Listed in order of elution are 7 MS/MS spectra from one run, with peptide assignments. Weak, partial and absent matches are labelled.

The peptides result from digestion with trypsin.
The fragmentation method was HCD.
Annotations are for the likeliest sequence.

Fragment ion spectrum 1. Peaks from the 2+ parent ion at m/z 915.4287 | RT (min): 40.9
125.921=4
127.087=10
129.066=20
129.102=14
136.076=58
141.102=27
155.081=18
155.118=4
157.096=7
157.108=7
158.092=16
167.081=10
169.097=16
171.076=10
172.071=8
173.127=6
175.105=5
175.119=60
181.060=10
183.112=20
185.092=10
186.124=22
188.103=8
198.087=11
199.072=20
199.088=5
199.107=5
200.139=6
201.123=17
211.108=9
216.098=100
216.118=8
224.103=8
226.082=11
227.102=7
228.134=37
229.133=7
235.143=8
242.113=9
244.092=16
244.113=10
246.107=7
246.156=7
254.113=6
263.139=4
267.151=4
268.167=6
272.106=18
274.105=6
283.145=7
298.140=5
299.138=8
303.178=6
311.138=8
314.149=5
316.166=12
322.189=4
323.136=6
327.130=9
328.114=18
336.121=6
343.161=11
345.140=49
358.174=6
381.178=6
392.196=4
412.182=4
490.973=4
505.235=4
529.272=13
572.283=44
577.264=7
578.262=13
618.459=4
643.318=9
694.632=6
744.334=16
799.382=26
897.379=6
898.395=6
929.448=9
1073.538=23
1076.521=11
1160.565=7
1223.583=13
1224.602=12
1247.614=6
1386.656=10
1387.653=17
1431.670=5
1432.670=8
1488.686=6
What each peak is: 136.076 imm Y | 157.108 y1-H2O | 158.092 y1-NH3 | 175.119 y1 | 188.103 a2 | 198.087 b2-H2O | 199.072 b2-NH3 | 216.098 b2 | 226.082 int(NE-H2O) | 229.133 y2-NH3 | 235.143 int(VY-CO) | 244.092 int(NE) | 246.156 y2 | 263.139 int(VY) | 283.145 int(YF-CO) | 311.138 int(YF) | 327.130 b3-H2O | 328.114 b3-NH3 | 336.121 int(GDY) | 343.161 int(NEV) | 345.140 b3 | 358.174 int(K(+57.02)GD) | 392.196 y3-NH3 | 572.283 y4 | 744.334 y6 | 929.448 y7 | 1076.521 y8 | 1223.583 y9 | 1386.656 y10
Suggested sequence: TNEVYFFK(+57.02)GDYYAR
Probability correct: 0.70
Alternatives: none of these - 0.30

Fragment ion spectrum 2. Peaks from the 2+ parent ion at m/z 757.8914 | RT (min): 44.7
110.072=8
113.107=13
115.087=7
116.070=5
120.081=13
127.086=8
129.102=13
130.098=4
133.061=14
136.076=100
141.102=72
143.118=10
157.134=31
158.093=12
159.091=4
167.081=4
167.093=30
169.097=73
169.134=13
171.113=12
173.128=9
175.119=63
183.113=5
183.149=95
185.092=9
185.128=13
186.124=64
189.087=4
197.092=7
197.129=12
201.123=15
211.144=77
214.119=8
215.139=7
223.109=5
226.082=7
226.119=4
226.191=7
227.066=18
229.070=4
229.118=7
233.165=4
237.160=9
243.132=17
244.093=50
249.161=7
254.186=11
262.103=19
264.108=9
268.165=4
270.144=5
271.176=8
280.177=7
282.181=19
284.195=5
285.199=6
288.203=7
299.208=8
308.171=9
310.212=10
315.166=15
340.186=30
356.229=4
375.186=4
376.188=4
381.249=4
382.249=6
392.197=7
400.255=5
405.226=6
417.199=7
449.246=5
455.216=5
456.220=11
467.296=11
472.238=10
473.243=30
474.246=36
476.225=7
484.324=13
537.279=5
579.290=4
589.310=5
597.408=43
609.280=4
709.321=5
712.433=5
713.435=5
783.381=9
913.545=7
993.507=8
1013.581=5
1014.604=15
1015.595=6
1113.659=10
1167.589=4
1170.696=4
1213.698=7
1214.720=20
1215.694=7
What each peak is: 110.072 imm H | 136.076 imm Y | 157.134 a2 | 158.093 y1-NH3 | 159.091 imm W | 175.119 y1 | 185.128 b2 | 476.225 y3 | 589.310 y4 | 1167.589 y9
Suggested sequence: ALYSSPIH(+57.02)IWDR
Probability correct: 0.70
Alternatives: none of these - 0.30

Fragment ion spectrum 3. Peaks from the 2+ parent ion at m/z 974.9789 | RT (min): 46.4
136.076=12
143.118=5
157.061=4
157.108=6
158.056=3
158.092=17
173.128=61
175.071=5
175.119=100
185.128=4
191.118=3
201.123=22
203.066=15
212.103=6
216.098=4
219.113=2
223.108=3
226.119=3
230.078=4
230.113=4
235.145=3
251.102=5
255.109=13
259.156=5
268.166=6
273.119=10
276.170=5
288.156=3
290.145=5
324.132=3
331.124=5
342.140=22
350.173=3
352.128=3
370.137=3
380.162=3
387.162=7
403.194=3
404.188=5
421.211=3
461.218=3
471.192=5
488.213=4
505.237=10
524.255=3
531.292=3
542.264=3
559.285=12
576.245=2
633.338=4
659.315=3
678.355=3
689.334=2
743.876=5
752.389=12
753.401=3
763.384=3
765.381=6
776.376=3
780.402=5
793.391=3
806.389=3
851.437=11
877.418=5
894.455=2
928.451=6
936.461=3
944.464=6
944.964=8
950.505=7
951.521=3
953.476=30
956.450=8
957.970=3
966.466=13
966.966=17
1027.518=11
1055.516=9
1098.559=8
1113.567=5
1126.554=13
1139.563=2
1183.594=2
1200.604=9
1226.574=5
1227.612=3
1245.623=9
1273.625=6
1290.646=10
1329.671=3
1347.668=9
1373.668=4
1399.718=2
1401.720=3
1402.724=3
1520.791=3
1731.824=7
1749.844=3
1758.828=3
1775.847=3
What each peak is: -
Suggested sequence: unidentified

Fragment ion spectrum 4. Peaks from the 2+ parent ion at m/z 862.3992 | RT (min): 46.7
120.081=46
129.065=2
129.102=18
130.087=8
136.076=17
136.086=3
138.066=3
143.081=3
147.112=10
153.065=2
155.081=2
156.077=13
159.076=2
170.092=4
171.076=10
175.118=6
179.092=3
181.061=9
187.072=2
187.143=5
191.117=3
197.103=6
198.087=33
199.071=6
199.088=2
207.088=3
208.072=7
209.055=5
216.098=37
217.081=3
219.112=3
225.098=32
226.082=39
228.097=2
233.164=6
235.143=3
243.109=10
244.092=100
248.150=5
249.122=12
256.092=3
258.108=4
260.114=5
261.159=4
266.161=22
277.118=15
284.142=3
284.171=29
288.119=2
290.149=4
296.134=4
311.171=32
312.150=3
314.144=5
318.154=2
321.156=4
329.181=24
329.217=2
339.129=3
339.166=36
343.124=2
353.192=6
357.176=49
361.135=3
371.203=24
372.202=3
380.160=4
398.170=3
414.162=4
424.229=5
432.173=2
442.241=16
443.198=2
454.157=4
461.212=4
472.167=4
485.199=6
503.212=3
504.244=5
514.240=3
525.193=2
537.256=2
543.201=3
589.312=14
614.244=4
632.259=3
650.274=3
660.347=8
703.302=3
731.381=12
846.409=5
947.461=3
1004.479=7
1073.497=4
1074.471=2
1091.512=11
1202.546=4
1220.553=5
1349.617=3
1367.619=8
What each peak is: 120.081 imm F | 129.102 y1-H2O | 130.087 y1-NH3 | 143.081 int(AA) | 147.112 y1 | 159.076 int(GT) | 187.072 int(DA) | 191.117 int(AF-CO) | 197.103 int(SH-CO) | 199.071 int(ES-H2O) | 207.088 int(SH-H2O) | 216.098 a2 | 217.081 int(ES) | 219.112 int(AF) | 225.098 int(SH) | 226.082 b2-H2O | 233.164 int(IF-CO) | 244.092 b2 | 249.122 int(FE-CO) | 258.108 int(DAA) | 261.159 int(IF) | 266.161 y2-H2O | 277.118 int(FE) | 284.171 y2 | 288.119 int(TDA) | 290.149 int(AAF) | 296.134 int(ASH) | 329.181 a3 | 339.166 b3-H2O | 353.192 y3-H2O | 357.176 b3 | 361.135 int(SGTD) | 371.203 y3 | 424.229 y4-H2O | 442.241 y4 | 504.244 b4 | 537.256 y11-H2O++ | 589.312 y5 | 660.347 y6 | 731.381 y7 | 846.409 y8 | 947.461 y9 | 1004.479 y10 | 1073.497 y11-H2O | 1091.512 y11 | 1202.546 y12-H2O | 1220.553 y12 | 1349.617 y13-H2O | 1367.619 y13
Suggested sequence: (+27.99)-NTIFESGTDAAFASHK
Probability correct: 0.90
Alternatives: none
Modified residues: formylation on the N-terminus
Cleavages seen: 14 of 15

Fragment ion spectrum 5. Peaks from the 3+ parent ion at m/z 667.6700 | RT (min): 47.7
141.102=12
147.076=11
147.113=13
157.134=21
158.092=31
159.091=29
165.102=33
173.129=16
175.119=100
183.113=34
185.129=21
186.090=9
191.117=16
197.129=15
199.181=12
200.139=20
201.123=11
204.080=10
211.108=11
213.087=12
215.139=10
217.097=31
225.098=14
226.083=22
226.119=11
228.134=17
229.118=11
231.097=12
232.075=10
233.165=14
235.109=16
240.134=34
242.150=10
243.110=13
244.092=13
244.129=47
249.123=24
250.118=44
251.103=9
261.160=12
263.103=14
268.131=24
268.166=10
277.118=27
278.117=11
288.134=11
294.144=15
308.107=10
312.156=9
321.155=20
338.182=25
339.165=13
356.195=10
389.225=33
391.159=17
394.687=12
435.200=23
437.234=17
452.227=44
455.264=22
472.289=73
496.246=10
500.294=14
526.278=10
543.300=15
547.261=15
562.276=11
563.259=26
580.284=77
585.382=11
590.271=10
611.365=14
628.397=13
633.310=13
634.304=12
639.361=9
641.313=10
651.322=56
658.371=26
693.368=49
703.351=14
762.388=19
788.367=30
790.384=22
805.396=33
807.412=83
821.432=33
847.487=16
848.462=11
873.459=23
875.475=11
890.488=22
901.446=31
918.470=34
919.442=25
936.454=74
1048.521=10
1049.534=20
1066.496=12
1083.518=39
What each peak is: -
Suggested sequence: unassigned

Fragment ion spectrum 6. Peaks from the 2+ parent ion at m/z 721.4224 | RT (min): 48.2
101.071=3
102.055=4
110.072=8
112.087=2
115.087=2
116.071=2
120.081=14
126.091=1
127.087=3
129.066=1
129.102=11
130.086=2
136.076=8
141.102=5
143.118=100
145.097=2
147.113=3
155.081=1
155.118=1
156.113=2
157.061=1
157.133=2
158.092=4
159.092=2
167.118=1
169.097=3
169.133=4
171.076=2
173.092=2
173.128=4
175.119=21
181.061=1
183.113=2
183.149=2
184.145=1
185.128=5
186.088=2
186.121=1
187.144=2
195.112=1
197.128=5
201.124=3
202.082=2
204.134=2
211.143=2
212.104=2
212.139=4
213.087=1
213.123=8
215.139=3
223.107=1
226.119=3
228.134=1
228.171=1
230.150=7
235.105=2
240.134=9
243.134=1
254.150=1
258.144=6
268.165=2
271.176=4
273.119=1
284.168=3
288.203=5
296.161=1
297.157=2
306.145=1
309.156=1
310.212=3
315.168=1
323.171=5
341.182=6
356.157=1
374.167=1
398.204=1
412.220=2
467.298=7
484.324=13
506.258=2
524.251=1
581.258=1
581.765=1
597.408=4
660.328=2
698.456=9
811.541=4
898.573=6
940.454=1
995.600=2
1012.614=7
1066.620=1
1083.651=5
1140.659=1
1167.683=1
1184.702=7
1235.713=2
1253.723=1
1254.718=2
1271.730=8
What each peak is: 112.087 imm R-NH3 | 143.118 a1 | 145.097 int(TA-CO) | 155.081 int(TA-H2O) | 158.092 y1-NH3 | 169.133 int(PV-CO) | 173.092 int(TA) | 173.128 int(SL-CO) | 175.119 y1 | 183.113 int(SL-H2O) | 183.149 int(LP-CO) | 186.088 int(AN) | 187.144 int(LT-CO) | 197.128 int(PV) | 201.124 int(SL) | 202.082 int(NS) | 211.143 int(LP) | 215.139 int(LT) | 230.150 a2 | 240.134 b2-H2O | 258.144 b2 | 271.176 y2-NH3 | 273.119 int(ANS) | 288.203 y2 | 297.157 int(NSL-H2O) | 310.212 int(LPV) | 315.168 int(NSL) | 341.182 b3-H2O | 374.167 int(STAN) | 412.220 b4-H2O | 467.298 y4-NH3 | 484.324 y4 | 597.408 y5 | 698.456 y6 | 811.541 y7 | 898.573 y8 | 1012.614 y9 | 1066.620 y10-NH3 | 1083.651 y10 | 1167.683 y11-NH3 | 1184.702 y11 | 1253.723 y12-H2O | 1254.718 y12-H2O iso1 | 1271.730 y12
Suggested sequence: (+57.02)-ISTANSLTLPVLR
Probability correct: 0.85
Alternatives: none of these - 0.15
Modified residues: carbamidomethylation on the N-terminus
Cleavages seen: 11 of 12

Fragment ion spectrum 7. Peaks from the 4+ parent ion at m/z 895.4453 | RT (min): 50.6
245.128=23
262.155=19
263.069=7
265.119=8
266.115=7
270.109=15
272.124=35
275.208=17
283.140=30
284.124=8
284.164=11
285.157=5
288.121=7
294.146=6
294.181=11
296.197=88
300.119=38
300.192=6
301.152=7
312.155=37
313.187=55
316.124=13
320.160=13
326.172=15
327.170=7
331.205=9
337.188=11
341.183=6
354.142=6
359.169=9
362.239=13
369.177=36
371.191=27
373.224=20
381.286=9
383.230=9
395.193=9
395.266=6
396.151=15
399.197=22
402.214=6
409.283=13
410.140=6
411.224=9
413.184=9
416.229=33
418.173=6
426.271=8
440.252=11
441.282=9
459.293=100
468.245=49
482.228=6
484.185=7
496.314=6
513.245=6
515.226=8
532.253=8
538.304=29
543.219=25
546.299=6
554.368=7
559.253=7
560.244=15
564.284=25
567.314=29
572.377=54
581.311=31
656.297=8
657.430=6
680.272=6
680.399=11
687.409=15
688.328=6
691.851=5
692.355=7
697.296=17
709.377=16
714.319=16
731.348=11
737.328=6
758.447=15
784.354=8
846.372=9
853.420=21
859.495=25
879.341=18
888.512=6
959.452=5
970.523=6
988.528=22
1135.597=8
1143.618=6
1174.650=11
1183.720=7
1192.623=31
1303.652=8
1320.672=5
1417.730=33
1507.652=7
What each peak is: 270.109 int(GDP) | 272.124 b3 | 275.208 y2 | 283.140 int(PQG) | 288.121 int(TAD) | 296.197 int(PVV) | 300.119 int(SPD) | 300.192 int(VIS) | 312.155 int(DPV) | 313.187 int(PSK) | 326.172 int(DLP) | 341.183 a4 | 362.239 y3 | 369.177 b4 | 409.283 int(PVVI) | 410.140 int(DM(+15.99)F) | 411.224 int(DPVV) | 426.271 int(LPSK) | 440.252 a5 | 441.282 y4-H2O | 459.293 y4 | 468.245 b5 | 496.314 int(PVVIS) | 554.368 y5-H2O | 559.253 int(PQGFE) | 567.314 b6 | 572.377 y5 | 680.399 b7 | 687.409 y6 | 709.377 y13++ | 758.447 y7 | 859.495 y8 | 970.523 y9-H2O | 988.528 y9 | 1135.597 y10 | 1192.623 y11 | 1303.652 y12-NH3 | 1320.672 y12 | 1417.730 y13
Suggested sequence: VGDPVVISPDVTNEQAKDM(+15.99)FPQGFETADLPSKK as its M+3 isotope
Probability correct: 0.70
Alternatives: VGDPVVISPDVTN(+0.98)EQAKDM(+15.99)FPQGFETADLPSKK as its M+2 isotope - 0.20